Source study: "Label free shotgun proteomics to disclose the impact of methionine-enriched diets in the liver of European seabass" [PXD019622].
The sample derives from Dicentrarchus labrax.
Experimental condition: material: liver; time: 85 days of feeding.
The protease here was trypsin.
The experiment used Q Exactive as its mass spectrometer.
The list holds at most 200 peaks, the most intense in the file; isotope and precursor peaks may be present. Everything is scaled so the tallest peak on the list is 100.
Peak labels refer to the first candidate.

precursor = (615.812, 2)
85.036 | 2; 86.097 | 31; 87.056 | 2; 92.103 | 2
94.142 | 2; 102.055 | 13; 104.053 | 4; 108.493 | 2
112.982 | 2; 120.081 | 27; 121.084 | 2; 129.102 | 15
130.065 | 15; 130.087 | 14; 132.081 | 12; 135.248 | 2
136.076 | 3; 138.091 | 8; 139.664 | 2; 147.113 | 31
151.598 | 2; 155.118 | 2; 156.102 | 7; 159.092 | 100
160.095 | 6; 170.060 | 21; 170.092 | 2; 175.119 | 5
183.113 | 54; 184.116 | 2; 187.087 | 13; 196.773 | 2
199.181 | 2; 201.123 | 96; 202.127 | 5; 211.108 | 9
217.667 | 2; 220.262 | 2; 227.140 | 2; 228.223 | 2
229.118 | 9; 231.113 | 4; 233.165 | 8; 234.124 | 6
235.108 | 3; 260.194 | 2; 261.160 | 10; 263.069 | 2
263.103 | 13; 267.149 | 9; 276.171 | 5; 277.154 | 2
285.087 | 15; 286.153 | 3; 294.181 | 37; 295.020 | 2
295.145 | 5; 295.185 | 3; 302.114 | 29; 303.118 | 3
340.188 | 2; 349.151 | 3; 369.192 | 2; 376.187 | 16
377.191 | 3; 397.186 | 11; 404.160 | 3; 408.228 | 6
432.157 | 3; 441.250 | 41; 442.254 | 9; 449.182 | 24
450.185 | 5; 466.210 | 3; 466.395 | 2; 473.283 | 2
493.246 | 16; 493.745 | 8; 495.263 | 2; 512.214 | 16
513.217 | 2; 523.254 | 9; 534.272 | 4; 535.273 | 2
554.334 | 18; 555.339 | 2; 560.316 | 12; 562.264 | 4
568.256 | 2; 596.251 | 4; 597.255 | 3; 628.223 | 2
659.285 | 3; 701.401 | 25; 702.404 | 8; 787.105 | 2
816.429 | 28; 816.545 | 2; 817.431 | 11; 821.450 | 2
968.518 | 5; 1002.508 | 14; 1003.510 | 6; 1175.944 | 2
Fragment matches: 147.113 [y1+ +K], 294.181 [y2+ +F], 441.250 [y3+ +F], 554.334 [y4+ +I], 701.401 [y5+ +F], 816.429 [y6+ +D], 1002.508 [y7+ +W], 229.118 [b2+ +EV], 129.102 [y1-H2O+], 130.087 [y1-NH3+], 276.171 [y2-H2O+], 277.154 [y2-NH3+], 493.246 [y7-NH3++], 211.108 [b2-H2O+], 397.186 [b3-H2O+], 512.214 [b4-H2O+], 659.285 [b5-H2O+], 102.055 [a1+], 201.123 [a2+], 233.165 [int. FI-CO], 235.108 [int. DF-CO], 261.160 [int. FI], 263.103 [int. DF], 267.149 [int. FF-CO], 286.153 [int. VW], 295.145 [int. FF], 302.114 [int. WD], 376.187 [int. DFI], 408.228 [int. FIF], 449.182 [int. WDF], 523.254 [int. DFIF], 562.264 [int. WDFI], 86.097 [imm L/I], 120.081 [imm F], 159.092 [imm W], 121.084 [imm F isotope], 160.095 [imm W isotope], 202.127 [a2+ isotope], 295.185 [y2+ isotope], 303.118 [int. WD isotope], 377.191 [int. DFI isotope], 442.254 [y3+ isotope], 450.185 [int. WDF isotope], 493.745 [y7-NH3++ isotope], 513.217 [b4-H2O+ isotope], 555.339 [y4+ isotope], 702.404 [y5+ isotope], 817.431 [y6+ isotope], 1003.510 [y7+ isotope]
Top hit: EVWDFIFFK
Confidence: secure, 99%
Modifications: none
Theoretical neutral mass: 1229.6121 Da
Cleavages seen: 7 of 8
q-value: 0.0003
Protein match: Leucine--tRNA ligase, cytoplasmic (LOC127363473, A0A8C4GK88)
Residues: 750-758
Species: Dicentrarchus labrax
Precursor neutral mass: 1229.609 Da
Stretches of unproven order: E1-V2